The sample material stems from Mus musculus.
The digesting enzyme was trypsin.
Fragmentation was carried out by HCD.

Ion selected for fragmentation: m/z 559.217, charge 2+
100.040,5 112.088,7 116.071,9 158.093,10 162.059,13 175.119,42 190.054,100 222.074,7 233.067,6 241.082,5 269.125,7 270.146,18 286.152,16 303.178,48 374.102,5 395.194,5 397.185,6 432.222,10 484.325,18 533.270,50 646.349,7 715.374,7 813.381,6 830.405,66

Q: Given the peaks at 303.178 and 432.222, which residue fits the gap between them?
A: The two peaks differ by 129.044; this matches glutamate (E), residue mass 129.043.

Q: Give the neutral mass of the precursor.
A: 1116.419 Da, obtained as 2 × (m/z − 1.00728).

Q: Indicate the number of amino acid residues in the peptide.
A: It contains 8 residues.

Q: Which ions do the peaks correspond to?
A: b1 = 190.054, y7-H3PO4 = 830.405, y4 = 533.270, y2 = 303.178, y1 = 175.119, y2-NH3 = 286.152, a1 = 162.059, y1-NH3 = 158.093, y3 = 432.222, y6-H3PO4 = 715.374, imm(R-NH3) = 112.088, y5 = 646.349, b2-CH4SO = 241.082, b3-H3PO4 = 374.102

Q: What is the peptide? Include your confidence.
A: [+42.0106]-M[+15.9949]DS[+79.9663]LTEQR
Posterior probability: 99%

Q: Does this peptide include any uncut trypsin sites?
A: It has none.

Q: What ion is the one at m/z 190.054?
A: The ion at m/z 190.054 is b1, corresponding to the first residue (M), charge 1+.